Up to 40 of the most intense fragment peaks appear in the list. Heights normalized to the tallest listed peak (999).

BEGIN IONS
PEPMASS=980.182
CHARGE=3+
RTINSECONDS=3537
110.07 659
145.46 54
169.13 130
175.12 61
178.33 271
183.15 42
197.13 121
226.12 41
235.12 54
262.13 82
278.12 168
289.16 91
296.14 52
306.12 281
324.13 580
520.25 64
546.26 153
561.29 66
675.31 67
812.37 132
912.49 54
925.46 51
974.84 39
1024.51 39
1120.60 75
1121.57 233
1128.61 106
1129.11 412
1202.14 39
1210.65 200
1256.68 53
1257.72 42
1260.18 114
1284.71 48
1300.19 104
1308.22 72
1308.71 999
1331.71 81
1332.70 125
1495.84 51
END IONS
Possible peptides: {"EGHPVYPQLRPGYIPIPVLHEGAENR": "90%"}
Calculated mass: 2937.5250 Da
Protein: BAG family molecular chaperone regulator 3 (BAG3, O95817)
Location: 81-106
Protein's organism: Homo sapiens
Fragment matches: 175.12 is y(1) | 289.16 is y(2) | 546.26 is y(5) | 675.31 is y(6) | 812.37 is y(7) | 925.46 is y(8) | 1024.51 is y(9) | 1121.57 is y(10) | 561.29 is y(10)++ | 1331.71 is y(12) | 1128.61 is y(20)++ | 1308.22 is y(23)++ | 324.13 is b(3) | 520.25 is b(5) | 306.12 is b(3)-H2O | 296.14 is a(3) | 169.13 is internal PV-CO | 197.13 is internal PV | 226.12 is internal PQ | 235.12 is internal HP | 110.07 is imm. H

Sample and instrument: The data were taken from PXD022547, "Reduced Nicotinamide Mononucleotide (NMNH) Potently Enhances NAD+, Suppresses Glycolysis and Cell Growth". The biological material was derived from Homo sapiens. The sample: material: cultured cells. Protein digestion was performed with trypsin. Spectra were recorded on Orbitrap Fusion Lumos using HCD fragmentation.